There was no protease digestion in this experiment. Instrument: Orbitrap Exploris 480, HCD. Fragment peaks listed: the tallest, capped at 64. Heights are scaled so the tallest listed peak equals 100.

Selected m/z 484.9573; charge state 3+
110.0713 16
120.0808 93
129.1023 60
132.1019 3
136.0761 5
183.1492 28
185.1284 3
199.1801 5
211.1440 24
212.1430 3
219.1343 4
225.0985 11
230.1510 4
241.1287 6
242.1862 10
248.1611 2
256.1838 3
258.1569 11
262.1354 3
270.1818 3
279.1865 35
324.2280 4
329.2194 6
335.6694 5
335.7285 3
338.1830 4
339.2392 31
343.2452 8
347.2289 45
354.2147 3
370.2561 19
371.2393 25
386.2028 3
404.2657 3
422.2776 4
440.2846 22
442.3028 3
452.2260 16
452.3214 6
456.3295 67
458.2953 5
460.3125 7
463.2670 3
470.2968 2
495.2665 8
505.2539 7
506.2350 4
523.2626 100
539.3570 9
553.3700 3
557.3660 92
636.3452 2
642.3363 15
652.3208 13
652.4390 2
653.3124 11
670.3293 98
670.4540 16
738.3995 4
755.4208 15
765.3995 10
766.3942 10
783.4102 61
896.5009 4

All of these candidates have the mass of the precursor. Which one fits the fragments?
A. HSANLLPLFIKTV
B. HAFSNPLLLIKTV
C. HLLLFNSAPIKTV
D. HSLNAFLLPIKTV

The answer is D, HSLNAFLLPIKTV. Matched b and y fragment ions: 7 for A, 3 for B, 6 for C and 16 for D.

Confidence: 0.99
Assigned peaks:
219.1343: y2
347.2289: y3
460.3125: y4
557.3660: y5
279.1865: y5^2+
670.4540: y6
335.7285: y6^2+
225.0985: b2
338.1830: b3
452.2260: b4
523.2626: b5
262.1354: b5^2+
670.3293: b6
335.6694: b6^2+
783.4102: b7
896.5009: b8
329.2194: y3-H2O
442.3028: y4-H2O
539.3570: y5-H2O
270.1818: y5-H2O^2+
652.4390: y6-H2O
505.2539: b5-H2O
506.2350: b5-NH3
652.3208: b6-H2O
765.3995: b7-H2O
766.3942: b7-NH3
495.2665: a5
642.3363: a6
755.4208: a7
183.1492: internal LP-CO
211.1440: internal LP
230.1510: internal KT
242.1862: internal IK
324.2280: internal LLP
339.2392: internal PIK
386.2028: internal SLNA
440.2846: internal PIKT
452.3214: internal LPIK
110.0713: H immonium
120.0808: F immonium